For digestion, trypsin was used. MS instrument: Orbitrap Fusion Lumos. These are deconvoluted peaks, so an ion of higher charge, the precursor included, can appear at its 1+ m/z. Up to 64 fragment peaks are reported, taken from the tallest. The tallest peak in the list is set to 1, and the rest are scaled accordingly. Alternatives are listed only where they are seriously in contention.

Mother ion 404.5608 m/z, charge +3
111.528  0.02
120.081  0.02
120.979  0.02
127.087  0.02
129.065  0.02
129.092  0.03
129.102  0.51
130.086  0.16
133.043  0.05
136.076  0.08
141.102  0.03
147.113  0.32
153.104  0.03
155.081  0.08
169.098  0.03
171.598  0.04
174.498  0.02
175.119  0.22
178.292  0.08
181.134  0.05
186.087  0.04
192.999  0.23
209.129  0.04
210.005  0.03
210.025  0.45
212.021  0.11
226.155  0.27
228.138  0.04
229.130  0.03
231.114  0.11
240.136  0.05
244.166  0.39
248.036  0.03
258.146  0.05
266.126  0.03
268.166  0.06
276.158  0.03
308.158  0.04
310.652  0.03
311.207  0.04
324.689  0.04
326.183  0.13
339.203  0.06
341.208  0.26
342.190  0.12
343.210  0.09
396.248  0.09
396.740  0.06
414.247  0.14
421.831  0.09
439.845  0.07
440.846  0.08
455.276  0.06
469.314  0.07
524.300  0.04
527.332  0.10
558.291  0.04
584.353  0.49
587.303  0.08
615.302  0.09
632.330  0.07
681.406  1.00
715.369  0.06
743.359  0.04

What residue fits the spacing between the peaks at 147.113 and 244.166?
The residue mass of proline (P) is 97.053, which matches the gap of 97.053.

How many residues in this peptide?
It contains 10 residues.

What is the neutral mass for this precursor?
With 1.00728 as the proton mass, (m/z − 1.00728) × 3 = 1210.661 Da.

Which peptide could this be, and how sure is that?
  GQRLC(+57.02)QPKPK - very high, 99%

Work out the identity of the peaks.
[(129.102, "y1-H2O"), (244.166, "y2"), (147.113, "y1"), (226.155, "y2-H2O"), (130.086, "y1-NH3"), (342.190, "b3"), (615.302, "b5"), (469.314, "y4"), (455.276, "b4"), (715.369, "a6"), (133.043, "imm(C(cam))"), (171.598, "b3^2+"), (228.138, "b4^2+"), (186.087, "b2"), (743.359, "b6"), (308.158, "b5^2+")]

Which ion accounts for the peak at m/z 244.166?
Identity of m/z 244.166: y2 - the last 2 residues (PK), charge 1+.